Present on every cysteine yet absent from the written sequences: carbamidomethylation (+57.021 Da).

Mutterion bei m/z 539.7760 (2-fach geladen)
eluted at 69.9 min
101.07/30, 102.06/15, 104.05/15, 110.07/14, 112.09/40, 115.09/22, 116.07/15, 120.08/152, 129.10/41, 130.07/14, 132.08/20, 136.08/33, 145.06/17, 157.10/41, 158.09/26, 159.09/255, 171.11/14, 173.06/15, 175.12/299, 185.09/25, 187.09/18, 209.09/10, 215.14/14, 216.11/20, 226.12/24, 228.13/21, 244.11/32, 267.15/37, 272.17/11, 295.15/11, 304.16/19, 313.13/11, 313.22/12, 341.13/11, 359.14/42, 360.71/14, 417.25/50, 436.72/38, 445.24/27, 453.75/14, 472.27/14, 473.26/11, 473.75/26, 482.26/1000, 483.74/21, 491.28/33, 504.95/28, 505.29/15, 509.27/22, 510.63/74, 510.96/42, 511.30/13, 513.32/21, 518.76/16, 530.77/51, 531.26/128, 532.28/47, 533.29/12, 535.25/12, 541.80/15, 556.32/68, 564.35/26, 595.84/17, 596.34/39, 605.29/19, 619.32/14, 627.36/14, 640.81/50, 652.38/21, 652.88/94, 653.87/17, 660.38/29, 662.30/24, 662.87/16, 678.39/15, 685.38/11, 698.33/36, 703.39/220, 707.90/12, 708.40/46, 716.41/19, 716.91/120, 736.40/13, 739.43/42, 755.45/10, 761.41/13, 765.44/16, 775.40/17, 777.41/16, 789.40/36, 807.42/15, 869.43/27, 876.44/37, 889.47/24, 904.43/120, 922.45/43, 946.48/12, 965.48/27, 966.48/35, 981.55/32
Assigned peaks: y1+ +R = 175.12, y2+ +E = 304.16, y3+ +I = 417.25, y5++ +FR = 360.71, y6++ +W = 453.75, y7++ +G = 482.26, b2+ +DG = 173.06, b3+ +W = 359.14, b5+ +FR = 662.30, b6+ +I = 775.40, b7+ +E = 904.43, y1-NH3+ = 158.09, y4-NH3+ = 556.32, y5-NH3+ = 703.39, y6-NH3+ = 889.47, y6-NH3++ = 445.24, y7-H2O++ = 473.26, y7-NH3++ = 473.75, a2+ = 145.06, a7+ = 876.44, parent-H2O++ = 530.77, parent-NH3++ = 531.26, internal GW-CO = 216.11, internal GW = 244.11, imm. E = 102.06, imm. R-NH3 = 112.09, imm. F = 120.08, imm. W = 159.09
Ranked matches:
1. DGWFRIER, probability 0.50
2. DGWFRLER, probability 0.50
The sequence fits with Ile and with Leu.
Observed mass: 1077.537 Da

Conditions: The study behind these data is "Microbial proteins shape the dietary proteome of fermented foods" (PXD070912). Bead-beating lysis in 5% SDS, S-Trap digestion with trypsin, 1 µg peptides on 75 cm PepMap C18 nanoLC, 140 min gradient, Orbitrap Exploris 480 DDA top-15. Conditions of this sample: material: tempeh; extract: SDS lysate, S-Trap tryptic peptides. Protease used: trypsin. MS/MS on Orbitrap Exploris 480, fragmentation by HCD.